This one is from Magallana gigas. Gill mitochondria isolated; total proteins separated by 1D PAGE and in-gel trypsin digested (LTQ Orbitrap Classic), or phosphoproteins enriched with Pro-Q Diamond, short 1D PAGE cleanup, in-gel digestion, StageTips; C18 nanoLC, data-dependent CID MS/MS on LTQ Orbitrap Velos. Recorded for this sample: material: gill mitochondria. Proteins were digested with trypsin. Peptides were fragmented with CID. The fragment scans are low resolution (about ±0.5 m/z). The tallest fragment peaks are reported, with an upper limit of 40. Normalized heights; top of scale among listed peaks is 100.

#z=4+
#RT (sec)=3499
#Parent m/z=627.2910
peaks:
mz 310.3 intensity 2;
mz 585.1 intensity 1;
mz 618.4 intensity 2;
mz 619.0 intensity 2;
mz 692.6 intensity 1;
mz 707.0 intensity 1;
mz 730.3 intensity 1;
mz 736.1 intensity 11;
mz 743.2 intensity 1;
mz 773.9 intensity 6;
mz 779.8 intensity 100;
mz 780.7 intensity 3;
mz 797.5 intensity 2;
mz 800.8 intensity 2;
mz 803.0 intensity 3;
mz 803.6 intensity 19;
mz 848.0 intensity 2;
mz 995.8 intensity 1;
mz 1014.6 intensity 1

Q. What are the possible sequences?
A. VAMSKFDQDTFIDYDKYEYK
Conf.: very strong

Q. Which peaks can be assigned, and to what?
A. 619.0 = y9(2+); 736.1 = y17(3+); 779.8 = y18(3+)

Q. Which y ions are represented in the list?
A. y9, y17 and y18.

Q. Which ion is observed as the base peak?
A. m/z 779.8, ion y18(3+), the last 18 residues (MSKFDQDTFIDYDKYEYK), charge 3+.